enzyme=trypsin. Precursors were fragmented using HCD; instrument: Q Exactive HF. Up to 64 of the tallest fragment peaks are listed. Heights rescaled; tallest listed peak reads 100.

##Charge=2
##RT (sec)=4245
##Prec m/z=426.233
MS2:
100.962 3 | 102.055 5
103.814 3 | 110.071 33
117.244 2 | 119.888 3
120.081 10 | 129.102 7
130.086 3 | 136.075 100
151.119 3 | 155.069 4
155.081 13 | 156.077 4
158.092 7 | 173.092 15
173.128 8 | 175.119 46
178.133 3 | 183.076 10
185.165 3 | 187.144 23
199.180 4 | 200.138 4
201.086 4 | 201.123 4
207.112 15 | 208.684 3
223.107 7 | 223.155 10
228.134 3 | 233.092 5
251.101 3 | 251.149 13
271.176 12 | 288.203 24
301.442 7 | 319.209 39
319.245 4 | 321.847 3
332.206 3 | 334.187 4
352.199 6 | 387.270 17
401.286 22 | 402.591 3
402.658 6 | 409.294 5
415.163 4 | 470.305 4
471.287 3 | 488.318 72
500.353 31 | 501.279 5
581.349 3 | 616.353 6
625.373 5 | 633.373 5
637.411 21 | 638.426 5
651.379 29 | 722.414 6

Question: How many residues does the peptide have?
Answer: 7 residues.

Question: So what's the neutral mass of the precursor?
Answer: (m/z − 1.00728) × 2 = 850.451 Da.

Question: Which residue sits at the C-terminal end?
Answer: Arginine, symbol R.

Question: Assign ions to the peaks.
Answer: 175.12 [y1], 288.20 [y2], 401.29 [y3], 488.32 [y4], 651.38 [y5], 722.41 [y6], 201.09 [b2], 158.09 [y1-NH3], 271.18 [y2-NH3], 470.31 [y4-H2O], 471.29 [y4-NH3], 633.37 [y5-H2O], 183.08 [b2-H2O], 102.06 [a1], 173.09 [a2], 173.13 [int(SL-CO)], 201.12 [int(SL)], 223.11 [int(YS-CO)], 233.09 [int(YS-H2O)], 251.10 [int(YS)], 136.08 [Y immonium]

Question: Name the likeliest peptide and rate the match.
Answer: EAYSLLR
Confidence: firm, 99%